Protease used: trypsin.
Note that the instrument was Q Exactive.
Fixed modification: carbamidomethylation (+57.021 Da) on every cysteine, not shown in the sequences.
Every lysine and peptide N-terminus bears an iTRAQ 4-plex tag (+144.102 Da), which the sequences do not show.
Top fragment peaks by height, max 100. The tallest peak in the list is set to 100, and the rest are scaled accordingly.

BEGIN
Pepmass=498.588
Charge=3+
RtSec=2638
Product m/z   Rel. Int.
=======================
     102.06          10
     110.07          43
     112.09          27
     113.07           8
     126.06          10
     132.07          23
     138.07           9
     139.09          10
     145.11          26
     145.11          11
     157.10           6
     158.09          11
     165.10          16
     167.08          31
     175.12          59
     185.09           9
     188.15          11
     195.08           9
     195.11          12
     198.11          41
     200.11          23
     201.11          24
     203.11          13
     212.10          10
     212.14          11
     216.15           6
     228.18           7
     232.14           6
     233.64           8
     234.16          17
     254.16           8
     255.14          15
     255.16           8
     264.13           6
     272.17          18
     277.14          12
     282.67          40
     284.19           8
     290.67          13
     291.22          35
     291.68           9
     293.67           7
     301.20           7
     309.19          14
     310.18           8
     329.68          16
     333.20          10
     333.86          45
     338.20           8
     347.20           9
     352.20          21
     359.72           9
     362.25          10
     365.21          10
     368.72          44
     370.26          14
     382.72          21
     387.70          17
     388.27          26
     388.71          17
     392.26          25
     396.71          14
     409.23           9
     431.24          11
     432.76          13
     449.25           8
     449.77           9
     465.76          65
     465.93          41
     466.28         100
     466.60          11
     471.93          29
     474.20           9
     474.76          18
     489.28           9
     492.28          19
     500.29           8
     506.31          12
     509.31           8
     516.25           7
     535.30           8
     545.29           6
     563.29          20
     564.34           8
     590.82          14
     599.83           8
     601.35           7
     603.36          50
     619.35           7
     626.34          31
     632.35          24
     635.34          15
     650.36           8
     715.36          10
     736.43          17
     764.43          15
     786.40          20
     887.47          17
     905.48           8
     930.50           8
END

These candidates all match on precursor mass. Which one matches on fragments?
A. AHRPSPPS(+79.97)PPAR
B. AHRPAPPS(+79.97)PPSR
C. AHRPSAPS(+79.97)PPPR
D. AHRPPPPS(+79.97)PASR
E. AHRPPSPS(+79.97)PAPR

Answer: C (AHRPSAPS(+79.97)PPPR). Per candidate, the matched b and y ions number 5 for A, 4 for B, 11 for C, 4 for D and 5 for E.

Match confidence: 99%
Assigned peaks: y1 = 175.12, y2 = 272.17, y4 = 466.28, y4^2 = 233.64, b1 = 216.15, b3 = 509.31, b3^2 = 255.16, b5^2 = 347.20, b6 = 764.43, b6^2 = 382.72, b7^2 = 431.24, y1-17 = 158.09, y2-18 = 254.16, y2-17 = 255.14, y3-17 = 352.20, y4-17 = 449.25, y5-98 = 535.30, y6-98 = 632.35, y9-98 = 887.47, y11-98^2 = 590.82, b3-17 = 492.28, b5-18^2 = 338.20, b8-98 = 930.50, b8-98^2 = 465.76, a1 = 188.15, a6 = 736.43, p-98^3 = 465.93, imm(H) = 110.07, imm(R-17) = 112.09, whole tag = 145.11